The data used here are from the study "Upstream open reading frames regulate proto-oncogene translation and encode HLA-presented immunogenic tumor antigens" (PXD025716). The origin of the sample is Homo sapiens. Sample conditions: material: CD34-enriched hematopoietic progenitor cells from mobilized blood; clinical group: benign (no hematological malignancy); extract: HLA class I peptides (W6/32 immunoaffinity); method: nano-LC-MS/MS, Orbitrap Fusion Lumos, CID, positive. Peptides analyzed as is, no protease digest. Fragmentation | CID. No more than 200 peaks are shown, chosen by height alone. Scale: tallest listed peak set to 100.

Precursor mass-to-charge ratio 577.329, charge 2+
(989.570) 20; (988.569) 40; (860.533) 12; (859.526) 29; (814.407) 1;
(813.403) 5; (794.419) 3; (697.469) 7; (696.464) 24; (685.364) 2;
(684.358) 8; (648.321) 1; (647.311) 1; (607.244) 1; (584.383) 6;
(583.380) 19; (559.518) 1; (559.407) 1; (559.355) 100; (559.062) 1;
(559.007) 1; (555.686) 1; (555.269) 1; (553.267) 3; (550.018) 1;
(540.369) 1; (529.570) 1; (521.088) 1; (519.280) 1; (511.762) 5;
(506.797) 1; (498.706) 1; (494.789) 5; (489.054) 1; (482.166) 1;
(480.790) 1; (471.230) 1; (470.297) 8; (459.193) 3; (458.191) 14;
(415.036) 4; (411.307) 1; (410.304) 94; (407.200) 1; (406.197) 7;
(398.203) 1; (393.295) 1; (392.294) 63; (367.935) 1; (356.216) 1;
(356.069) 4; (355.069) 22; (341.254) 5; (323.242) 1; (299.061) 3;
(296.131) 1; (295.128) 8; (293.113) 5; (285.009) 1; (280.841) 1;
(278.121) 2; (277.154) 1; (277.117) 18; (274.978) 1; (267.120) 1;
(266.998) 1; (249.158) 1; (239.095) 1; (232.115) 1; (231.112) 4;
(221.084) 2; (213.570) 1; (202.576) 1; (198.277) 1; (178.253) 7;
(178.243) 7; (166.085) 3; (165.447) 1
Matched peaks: {"166.085": "y1+", "277.117": "y2-H2O+", "278.121": "y2-H2O+ M+1", "295.128": "y2+", "296.131": "y2+ M+1", "323.242": "b3-H2O+", "341.254": "b3+", "356.216": "int(LEI)", "406.197": "int(LYE)", "407.200": "int(LYE) M+1", "458.191": "y3+", "459.193": "y3+ M+1", "470.297": "b4+", "494.789": "b8++", "519.280": "int(EILY)", "553.267": "y4-H2O+", "583.380": "b5+", "584.383": "b5+ M+1", "684.358": "y5+", "685.364": "y5+ M+1", "696.464": "b6+", "697.469": "b6+ M+1", "813.403": "y6+", "814.407": "y6+ M+1", "859.526": "b7+", "860.533": "b7+ M+1", "988.569": "b8+", "989.570": "b8+ M+1"}
Sequences that fit:
  KVLEILYEF (99%)
Modified residues: none; Formula: C57H88N10O15; Theoretical neutral mass: 1152.6431 Da; Matched intensity: 42%; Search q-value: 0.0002; Protein: Coiled-coil domain-containing protein R3HCC1L (R3HCC1L, Q7Z5L2); Position in protein: 212-220; Taxon: Homo sapiens; Measured neutral mass: 1152.643 Da; Order not fixed by the main ion series: K1-L3